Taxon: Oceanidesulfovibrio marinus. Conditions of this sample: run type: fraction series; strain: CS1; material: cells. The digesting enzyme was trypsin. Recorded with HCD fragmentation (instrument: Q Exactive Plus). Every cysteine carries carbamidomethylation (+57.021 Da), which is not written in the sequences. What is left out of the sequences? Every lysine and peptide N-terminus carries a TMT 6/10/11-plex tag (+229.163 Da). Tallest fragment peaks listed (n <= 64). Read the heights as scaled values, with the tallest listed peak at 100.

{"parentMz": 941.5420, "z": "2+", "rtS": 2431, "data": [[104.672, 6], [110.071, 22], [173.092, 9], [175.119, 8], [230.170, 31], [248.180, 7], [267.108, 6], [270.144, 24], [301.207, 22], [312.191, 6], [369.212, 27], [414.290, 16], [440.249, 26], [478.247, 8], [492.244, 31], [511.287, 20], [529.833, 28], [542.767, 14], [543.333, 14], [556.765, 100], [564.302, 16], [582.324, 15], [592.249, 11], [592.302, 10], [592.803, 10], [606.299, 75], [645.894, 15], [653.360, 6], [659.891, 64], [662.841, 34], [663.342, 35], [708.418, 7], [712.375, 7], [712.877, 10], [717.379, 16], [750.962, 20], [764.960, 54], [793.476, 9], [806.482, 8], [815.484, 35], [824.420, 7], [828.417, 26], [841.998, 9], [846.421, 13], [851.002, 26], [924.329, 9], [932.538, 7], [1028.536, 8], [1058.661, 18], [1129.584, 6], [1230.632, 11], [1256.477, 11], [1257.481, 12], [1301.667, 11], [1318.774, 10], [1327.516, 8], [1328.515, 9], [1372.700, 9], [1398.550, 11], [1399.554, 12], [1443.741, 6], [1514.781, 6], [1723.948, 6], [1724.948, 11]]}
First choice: AIETGKPYPITAY
Chance of being right: 99%
Runners-up: none found
Mass error: +2.2 ppm; Cleavages seen: 9 of 12; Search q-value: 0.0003
Ions assigned:
ion	m/z
y5	564.30
y7	824.42
b1	301.21
b2	414.29
b3	543.33
b6	1058.66
b6++	529.83
b8	1318.77
b8++	659.89
b9++	708.42
b10++	764.96
b11++	815.48
b12++	851.00
b11-H2O++	806.48
b12-H2O++	842.00
p-H2O++	932.54
internal-PIT	312.19
whole tag	230.17